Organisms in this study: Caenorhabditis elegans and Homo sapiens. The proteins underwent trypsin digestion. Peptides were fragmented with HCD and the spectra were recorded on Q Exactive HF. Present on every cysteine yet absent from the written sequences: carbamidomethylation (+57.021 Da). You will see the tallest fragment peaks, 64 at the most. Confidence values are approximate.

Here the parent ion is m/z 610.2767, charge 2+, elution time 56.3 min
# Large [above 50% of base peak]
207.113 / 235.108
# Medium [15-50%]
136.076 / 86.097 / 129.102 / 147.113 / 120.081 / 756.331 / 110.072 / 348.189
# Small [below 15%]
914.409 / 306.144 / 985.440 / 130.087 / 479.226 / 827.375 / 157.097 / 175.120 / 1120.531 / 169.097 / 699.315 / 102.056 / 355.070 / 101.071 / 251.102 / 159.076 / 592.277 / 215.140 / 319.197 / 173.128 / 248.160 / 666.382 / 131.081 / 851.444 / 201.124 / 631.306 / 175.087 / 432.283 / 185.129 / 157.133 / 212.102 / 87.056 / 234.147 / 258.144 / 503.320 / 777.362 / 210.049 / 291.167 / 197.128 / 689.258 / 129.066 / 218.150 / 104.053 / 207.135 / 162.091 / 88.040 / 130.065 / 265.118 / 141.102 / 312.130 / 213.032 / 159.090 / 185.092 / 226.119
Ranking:
1) SFASAGGYMGGSK: 99%
Molecular formula: C52H78N14O18S; Error: +4.0 ppm; Intensity explained: 61%; Cleavages seen: 10 of 12; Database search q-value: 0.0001; Source protein: Serine palmitoyltransferase 3 (sptl-3, Q9XVI6); Protein positions: 346-358; Organism: Caenorhabditis elegans; Residues the ladder does not order: S1-F2, G7-Y8
Interpreted peaks:
* 101.071 = int. AG-CO
* 104.053 = Imm-M
* 120.081 = Imm-F
* 129.066 = int. AG
* 129.102 = y1-H2O
* 130.087 = y1-NH3
* 131.081 = int. AS-CO
* 136.076 = Imm-Y
* 147.113 = y1
* 159.076 = int. AS
* 207.113 = a2
* 234.147 = y2
* 235.108 = b2
* 291.167 = y3
* 306.144 = b3
* 348.189 = y4
* 479.226 = y5
* 699.315 = y7
* 756.331 = y8
* 827.375 = y9
* 914.409 = y10
* 985.440 = y11